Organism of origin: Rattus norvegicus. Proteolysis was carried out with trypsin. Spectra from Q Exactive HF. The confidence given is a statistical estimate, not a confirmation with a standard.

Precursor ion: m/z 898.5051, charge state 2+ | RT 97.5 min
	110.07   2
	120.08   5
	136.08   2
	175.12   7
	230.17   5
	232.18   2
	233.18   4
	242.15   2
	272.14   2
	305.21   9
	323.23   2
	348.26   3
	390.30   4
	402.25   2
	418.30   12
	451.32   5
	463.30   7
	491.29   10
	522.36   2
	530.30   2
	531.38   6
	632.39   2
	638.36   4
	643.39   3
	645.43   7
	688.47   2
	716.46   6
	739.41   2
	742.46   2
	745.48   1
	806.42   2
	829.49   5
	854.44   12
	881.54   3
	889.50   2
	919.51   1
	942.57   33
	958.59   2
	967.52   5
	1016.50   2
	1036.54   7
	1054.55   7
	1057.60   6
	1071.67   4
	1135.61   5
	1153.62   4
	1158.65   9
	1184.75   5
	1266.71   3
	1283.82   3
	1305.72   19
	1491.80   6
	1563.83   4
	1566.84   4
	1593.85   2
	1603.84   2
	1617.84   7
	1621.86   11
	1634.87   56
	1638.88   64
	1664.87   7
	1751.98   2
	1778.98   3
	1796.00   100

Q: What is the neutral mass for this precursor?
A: With 1.00728 as the proton mass, (m/z − 1.00728) × 2 = 1794.996 Da.

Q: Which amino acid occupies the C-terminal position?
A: Arginine (R).

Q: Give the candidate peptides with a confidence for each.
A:
1) (tmtpro)-WFTDLSVLQLNR	99%

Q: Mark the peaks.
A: immonium F = 120.08; y1 = 175.12; y2-NH3 = 272.14; tag ion = 305.21; y3 = 402.25; a1 = 463.30; b1 = 491.29; y4 = 530.30; b2 = 638.36; y5 = 643.39; b3 = 739.41; y6 = 742.46; y7 = 829.49; b4 = 854.44; p-H2O 2+ = 889.50; y8 = 942.57; b5 = 967.52; b6-H2O = 1036.54; b6 = 1054.55; y9 = 1057.60; b7-H2O = 1135.61; b7 = 1153.62; y10 = 1158.65; b8 = 1266.71; y11 = 1305.72; p = 1796.00

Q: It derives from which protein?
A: Dedicator of cytokinesis 7 (Dock7, A0A8I6ACL2), residues 1347 to 1358; the same sequence is also encoded elsewhere (other genes: 1).

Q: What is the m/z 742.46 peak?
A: m/z 742.46 = y6; the last 6 residues (VLQLNR), charge 1+.

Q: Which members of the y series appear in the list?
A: y1, y3, y4, y5, y6, y7, y8, y9, y10 and y11.